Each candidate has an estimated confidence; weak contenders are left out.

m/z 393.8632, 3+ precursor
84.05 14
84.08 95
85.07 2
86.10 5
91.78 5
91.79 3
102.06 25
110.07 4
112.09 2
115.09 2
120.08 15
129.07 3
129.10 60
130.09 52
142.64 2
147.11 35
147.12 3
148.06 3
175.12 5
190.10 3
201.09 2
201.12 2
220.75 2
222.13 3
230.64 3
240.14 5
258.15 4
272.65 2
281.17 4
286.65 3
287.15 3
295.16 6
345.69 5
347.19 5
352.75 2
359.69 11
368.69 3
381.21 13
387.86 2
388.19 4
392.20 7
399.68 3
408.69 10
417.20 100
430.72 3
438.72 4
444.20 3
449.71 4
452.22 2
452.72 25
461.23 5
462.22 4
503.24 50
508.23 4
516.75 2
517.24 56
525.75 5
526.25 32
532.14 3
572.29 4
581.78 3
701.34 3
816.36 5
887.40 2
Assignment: FRREEDAEK - high, 99%
Precursor mass error: -0.2 ppm
Explained intensity: 73%
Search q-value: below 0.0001
Protein: Splicing factor U2AF 35 kDa subunit (U2af1, Q9D883)
Protein positions: 117-125
Protein's organism: Mus musculus
Measured neutral mass: 1178.568 Da
Order taken from the database: F1-R3
Fragment matches:
147.11: y1
347.19: y3
462.22: y4
230.64: b3^2
295.16: b4^2
359.69: b5^2
417.20: b6^2
452.72: b7^2
517.24: b8^2
129.10: y1-H2O
130.09: y1-NH3
258.15: y2-H2O
287.15: b2-NH3
222.13: b3-NH3^2
572.29: b4-NH3
286.65: b4-NH3^2
701.34: b5-NH3
816.36: b6-NH3
408.69: b6-NH3^2
887.40: b7-NH3
508.23: b8-H2O^2
387.86: prec-H2O^3
388.19: prec-NH3^3
201.09: int(AE)
84.05: immonium E-H2O
84.08: immonium K-NH3
102.06: immonium E
112.09: immonium R-NH3
120.08: immonium F

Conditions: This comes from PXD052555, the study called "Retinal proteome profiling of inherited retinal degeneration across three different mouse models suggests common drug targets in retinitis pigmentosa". Derived from Mus musculus. Recorded for this sample: material: retina; genotype: wild type; health: healthy; time: postnatal day 38; setting: dark rearing to postnatal day 28, then cyclic light rearing for 9 days; sex: male. Digestion of the proteins employed trypsin. Spectra from Q Exactive, fragmentation method HCD.